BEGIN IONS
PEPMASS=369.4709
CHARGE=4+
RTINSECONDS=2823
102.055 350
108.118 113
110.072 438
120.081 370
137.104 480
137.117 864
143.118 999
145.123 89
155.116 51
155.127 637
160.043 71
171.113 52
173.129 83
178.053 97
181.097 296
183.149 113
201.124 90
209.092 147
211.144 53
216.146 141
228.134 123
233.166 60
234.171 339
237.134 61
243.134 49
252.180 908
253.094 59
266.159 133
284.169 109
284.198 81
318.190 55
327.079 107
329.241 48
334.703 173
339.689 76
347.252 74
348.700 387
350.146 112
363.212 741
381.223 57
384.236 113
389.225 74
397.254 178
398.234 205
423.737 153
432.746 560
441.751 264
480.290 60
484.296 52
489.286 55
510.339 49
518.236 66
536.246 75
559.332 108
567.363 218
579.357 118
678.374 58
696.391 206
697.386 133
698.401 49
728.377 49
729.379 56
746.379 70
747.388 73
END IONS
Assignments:
m/z 252.18: y_2
m/z 137.12: y_1-H2O
m/z 363.21: y_3-H2O
m/z 155.13: y_1
m/z 432.75: b_8-H2O++
m/z 110.07: imm. H
m/z 348.70: b_6++
m/z 102.06: imm. E
m/z 234.17: b_2
m/z 441.75: b_8++
m/z 696.39: b_6
m/z 398.23: b_7++
m/z 183.15: internal PL-CO
m/z 350.15: internal PDH
m/z 559.33: b_5
m/z 201.12: internal SI
m/z 173.13: internal SI-CO
m/z 536.25: internal PDHVS
m/z 389.23: b_7-H2O++
m/z 347.25: b_3
m/z 237.13: internal HV
m/z 480.29: y_4
m/z 253.09: internal DH
m/z 381.22: y_3
m/z 489.29: b_9-H2O++
m/z 211.14: internal PL
m/z 329.24: b_3-H2O
Candidate sequences:
* K[+8.0142]PLPDHVSIVEPK[+8.0142], probability 99%
Mods: a heavy SILAC label on K1 and a heavy SILAC label on K13; Monoisotopic mass: 1473.8526 Da; Matched intensity: 57%; Backbone bonds with an ion: 10 of 12; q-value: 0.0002; Source protein: Small ribosomal subunit protein uS3 (RPS3, P23396); Species: Homo sapiens; Observed mass: 1473.854 Da; Residues whose order the peaks leave open: K1-P2, P4-D5

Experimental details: Source organism: Homo sapiens. The sample: strain: HEK293; material: cells; extract: streptavidin pulldown; silac mix: light naive cells vs heavy SBP-tagged eIF4A1-expressing cells. Digestion was done with trypsin. Recorded on Q Exactive.